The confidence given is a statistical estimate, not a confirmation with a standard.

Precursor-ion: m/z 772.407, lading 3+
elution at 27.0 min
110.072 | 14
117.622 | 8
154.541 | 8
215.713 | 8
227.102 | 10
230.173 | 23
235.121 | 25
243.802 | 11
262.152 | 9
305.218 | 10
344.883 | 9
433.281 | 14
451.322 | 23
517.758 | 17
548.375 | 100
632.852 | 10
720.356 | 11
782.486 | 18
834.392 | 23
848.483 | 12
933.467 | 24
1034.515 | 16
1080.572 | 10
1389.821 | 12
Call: [+304.2071]-QGDDGGVTPEMAAPHPK[+304.2071]
Posterior probability: 0.99
Also possible: none found
Mods: a TMTpro tag on the N-terminus and a TMTpro tag on K17
Formula: C87[13C]14H161N23[15N]4O32S
Calculated monoisotopic mass: 2314.1873 Da
Backbone bonds with an ion: 8 of 16
Taxon: Mus musculus
Residues whose order the peaks leave open: G2-D4, P9-A13, P14-H15
What each peak is: 548.38 -> y(2) | 235.12 -> internal PH | 933.47 -> b(7) | 451.32 -> y(1) | 834.39 -> b(6) | 782.49 -> y(4) | 1034.52 -> b(8) | 110.07 -> immonium H | 433.28 -> b(1) | 720.36 -> b(4) | 305.22 -> cleaved tag | 227.10 -> internal PE | 632.85 -> y(9)-NH3²⁺

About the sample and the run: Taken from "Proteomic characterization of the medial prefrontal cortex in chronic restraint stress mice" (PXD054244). This one is from Mus musculus. Sample details: material: medial prefrontal cortex. Digestion was done with trypsin. Measurements were performed with Orbitrap Fusion Lumos as the instrument.